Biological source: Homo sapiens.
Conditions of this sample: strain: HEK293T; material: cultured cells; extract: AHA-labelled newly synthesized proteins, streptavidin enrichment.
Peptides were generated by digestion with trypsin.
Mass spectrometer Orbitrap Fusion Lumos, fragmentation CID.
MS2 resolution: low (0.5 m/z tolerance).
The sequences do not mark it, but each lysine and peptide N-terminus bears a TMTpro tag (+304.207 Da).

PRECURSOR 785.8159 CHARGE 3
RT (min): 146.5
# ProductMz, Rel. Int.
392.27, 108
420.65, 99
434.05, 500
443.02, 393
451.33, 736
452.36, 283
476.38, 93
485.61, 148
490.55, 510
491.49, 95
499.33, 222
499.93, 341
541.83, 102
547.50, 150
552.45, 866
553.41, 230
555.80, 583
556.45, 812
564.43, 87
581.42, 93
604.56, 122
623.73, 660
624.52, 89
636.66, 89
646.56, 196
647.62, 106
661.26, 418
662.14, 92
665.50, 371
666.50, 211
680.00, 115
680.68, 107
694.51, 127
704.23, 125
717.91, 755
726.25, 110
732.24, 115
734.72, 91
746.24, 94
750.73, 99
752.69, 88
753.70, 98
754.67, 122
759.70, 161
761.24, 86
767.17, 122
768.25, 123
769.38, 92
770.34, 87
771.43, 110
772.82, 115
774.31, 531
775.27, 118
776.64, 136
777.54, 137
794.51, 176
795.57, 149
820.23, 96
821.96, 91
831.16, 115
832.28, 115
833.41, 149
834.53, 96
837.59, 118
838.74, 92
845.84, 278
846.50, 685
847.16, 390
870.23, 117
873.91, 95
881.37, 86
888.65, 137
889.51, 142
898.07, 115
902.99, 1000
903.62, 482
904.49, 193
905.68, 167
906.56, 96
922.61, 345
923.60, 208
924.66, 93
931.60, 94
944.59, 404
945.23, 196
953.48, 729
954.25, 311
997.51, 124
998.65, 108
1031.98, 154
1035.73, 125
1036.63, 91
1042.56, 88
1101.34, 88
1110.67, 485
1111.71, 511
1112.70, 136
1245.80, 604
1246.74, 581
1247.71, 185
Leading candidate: MPLHTIIPLLQELTK
Assignment confidence: 0.99
Not ruled out: n/a
PTMs: only the fixed ones
Formula: C97[13C]14H189N21[15N]4O27S
Error: +0.1 ppm
Bond coverage: 11 of 14
Protein's organism: Homo sapiens
Neutral mass: 2354.426 Da
Residues whose order the peaks leave open: M1-H4
Peaks accounted for:
392.27 b4++
443.02 b5++
451.33 y1
452.36 y1 13C
499.33 b6++
552.45 y2
553.41 y2 13C
555.80 b7++
604.56 b8++
623.73 y8++
661.26 b9++
665.50 y3
666.50 y3 13C
680.00 y9++
717.91 b10++
777.54 y4-NH3
794.51 y4
846.50 b12++
902.99 b13++
922.61 y5
923.60 y5 13C
953.48 b14++
1035.73 y6
1036.63 y6 13C
1110.67 b7
1245.80 y8
1246.74 y8 13C